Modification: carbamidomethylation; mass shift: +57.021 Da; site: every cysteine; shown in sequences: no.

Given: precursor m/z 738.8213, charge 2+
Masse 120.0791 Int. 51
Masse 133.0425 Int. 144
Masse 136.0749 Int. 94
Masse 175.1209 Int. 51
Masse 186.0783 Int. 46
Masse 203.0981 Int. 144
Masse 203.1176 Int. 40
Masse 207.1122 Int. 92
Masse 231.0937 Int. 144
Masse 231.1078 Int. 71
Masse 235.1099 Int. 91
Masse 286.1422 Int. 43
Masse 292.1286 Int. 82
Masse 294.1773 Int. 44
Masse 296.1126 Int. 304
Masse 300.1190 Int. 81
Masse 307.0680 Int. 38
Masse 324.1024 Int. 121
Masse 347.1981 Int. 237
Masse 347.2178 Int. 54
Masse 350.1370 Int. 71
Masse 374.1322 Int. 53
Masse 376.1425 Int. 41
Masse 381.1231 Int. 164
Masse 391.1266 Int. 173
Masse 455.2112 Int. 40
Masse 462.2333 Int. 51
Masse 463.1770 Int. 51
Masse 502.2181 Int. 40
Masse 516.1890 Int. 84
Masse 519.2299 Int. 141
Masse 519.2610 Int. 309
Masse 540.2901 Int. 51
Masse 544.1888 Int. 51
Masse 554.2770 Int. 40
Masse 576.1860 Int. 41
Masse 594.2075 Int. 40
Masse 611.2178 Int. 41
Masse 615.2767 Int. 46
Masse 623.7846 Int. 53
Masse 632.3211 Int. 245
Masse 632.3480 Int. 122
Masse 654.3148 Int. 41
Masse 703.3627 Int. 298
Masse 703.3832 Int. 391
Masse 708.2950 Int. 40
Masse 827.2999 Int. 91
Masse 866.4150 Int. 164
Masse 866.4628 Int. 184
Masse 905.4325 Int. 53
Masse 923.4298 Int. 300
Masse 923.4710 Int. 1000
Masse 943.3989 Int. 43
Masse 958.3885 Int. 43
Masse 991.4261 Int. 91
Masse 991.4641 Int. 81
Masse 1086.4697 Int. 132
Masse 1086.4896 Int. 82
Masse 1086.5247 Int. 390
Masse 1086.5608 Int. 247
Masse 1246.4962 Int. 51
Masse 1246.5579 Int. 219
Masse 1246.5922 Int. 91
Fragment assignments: y1 +R at 175.1209; y3 +AT at 347.1981; y4 +D at 462.2333; y5 +G at 519.2610; y6 +L at 632.3480; y7 +A at 703.3832; y9 +GY at 923.4710; y10 +Y at 1086.5247; y11 +C at 1246.5579; y11^2+ at 623.7846; b2 +TE at 231.0937; b3 +C at 391.1266; b5 +YG at 611.2178; b8 +YAL at 958.3885; y5-NH3 at 502.2181; y9-H2O at 905.4325; y11-NH3^2+ at 615.2767; b7-H2O at 827.2999; int YA-CO at 207.1122; int YA at 235.1099; int LGD at 286.1422; int GYA at 292.1286; int CY at 324.1024; int CYG at 381.1231; int CYGY at 544.1888; C(cam) immonium at 133.0425; Y immonium at 136.0749
Best candidate: TECYGYALGDATR
Chance of being right: 99%
PTMs: only the fixed ones
Molecular formula: C62H93N17O23S
Calculated mass: 1475.6351 Da
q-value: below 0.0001
From protein: Serine/threonine-protein phosphatase 5 (PPP5C, P53041)
Residues: 75-87
Protein's organism: Homo sapiens
Neutral mass: 1475.628 Da
Stretches of unproven order: T1-E2, A11-T12

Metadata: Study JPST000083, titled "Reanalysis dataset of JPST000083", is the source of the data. The material is from Homo sapiens. Deep proteome profiling of a human induced pluripotent stem cell line by single-shot LC-MS/MS on a two-meter monolithic silica C18 capillary column without prefractionation. there are no experimental groups. The sample: strain: 414C2 induced pluripotent stem cell line; material: cells. Digested with trypsin. Instrument = TripleTOF 5600.